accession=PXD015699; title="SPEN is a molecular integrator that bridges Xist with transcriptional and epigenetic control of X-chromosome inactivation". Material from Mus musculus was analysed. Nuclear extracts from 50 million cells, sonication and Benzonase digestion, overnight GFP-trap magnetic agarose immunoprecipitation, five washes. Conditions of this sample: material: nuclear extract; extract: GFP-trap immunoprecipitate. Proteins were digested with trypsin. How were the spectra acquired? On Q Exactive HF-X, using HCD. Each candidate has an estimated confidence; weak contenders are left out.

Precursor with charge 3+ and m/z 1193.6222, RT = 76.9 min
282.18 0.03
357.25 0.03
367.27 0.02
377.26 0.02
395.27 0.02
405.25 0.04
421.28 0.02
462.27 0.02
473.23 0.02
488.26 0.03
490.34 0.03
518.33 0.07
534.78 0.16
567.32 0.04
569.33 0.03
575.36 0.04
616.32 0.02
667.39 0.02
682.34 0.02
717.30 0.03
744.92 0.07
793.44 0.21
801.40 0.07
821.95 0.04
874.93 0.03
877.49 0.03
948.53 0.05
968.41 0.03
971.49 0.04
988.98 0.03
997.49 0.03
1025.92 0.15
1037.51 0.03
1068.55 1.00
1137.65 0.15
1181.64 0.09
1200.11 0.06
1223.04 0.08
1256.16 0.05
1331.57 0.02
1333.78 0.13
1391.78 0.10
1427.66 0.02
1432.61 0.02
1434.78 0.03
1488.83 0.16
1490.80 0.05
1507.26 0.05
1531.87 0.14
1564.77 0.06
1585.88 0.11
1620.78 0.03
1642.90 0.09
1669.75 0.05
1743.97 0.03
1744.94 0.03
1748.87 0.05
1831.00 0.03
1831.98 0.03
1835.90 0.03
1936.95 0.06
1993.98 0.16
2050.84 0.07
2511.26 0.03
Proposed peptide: APLLGDGPRAPFNQEGQSTGPPPLIPGLGQQGAQGR (strong)
Elemental formula: C156H248N48O49 | Monoisotopic mass: 3577.8390 Da | Share of listed intensity explained: 67% | Protein match: pre-mRNA 3' end processing protein WDR33 (Wdr33, Q8K4P0) | Residues: 901-936 | Taxon: Mus musculus
What each peak is:
282.18 0.03 b3
357.25 0.03 unknown
367.27 0.02 unknown
377.26 0.02 b4-H2O
395.27 0.02 unknown
405.25 0.04 PPPL internal
421.28 0.02 PPLI internal
462.27 0.02 unknown
473.23 0.02 unknown
488.26 0.03 y5
490.34 0.03 unknown
518.33 0.07 PPPLI internal
534.78 0.16 y11²⁺
567.32 0.04 b6
569.33 0.03 unknown
575.36 0.04 PPLIPG internal
616.32 0.02 y6
667.39 0.02 unknown
682.34 0.02 unknown
717.30 0.03 unknown
744.92 0.07 y15²⁺
793.44 0.21 y16²⁺
801.40 0.07 y8
821.95 0.04 y17²⁺
874.93 0.03 b17²⁺
877.49 0.03 b9
948.53 0.05 b10
968.41 0.03 unknown
971.49 0.04 y10
988.98 0.03 b20-NH3²⁺
997.49 0.03 b20²⁺
1025.92 0.15 unknown
1037.51 0.03 b21-NH3²⁺
1068.55 1.00 y11
1137.65 0.15 unknown
1181.64 0.09 y12
1200.11 0.06 unknown
1223.04 0.08 unknown
1256.16 0.05 b25²⁺
1331.57 0.02 unknown
1333.78 0.13 unknown
1391.78 0.10 y14
1427.66 0.02 unknown
1432.61 0.02 unknown
1434.78 0.03 unknown
1488.83 0.16 y15
1490.80 0.05 unknown
1507.26 0.05 unknown
1531.87 0.14 unknown
1564.77 0.06 unknown
1585.88 0.11 y16
1620.78 0.03 unknown
1642.90 0.09 y17
1669.75 0.05 unknown
1743.97 0.03 y18
1744.94 0.03 unknown
1748.87 0.05 b17
1831.00 0.03 unknown
1831.98 0.03 unknown
1835.90 0.03 b18
1936.95 0.06 b19
1993.98 0.16 b20
2050.84 0.07 unknown
2511.26 0.03 unknown
Probably mixed in: SQKEEDEQEDLTKDMEDPTPVPNIEEVVLPK/3 at m/z 1194.58, with y3 = 357.25, b6 = 717.30, y10 = 1137.65, y12 = 1333.78, b12 = 1432.61, y14 = 1531.87, b17 = 2050.84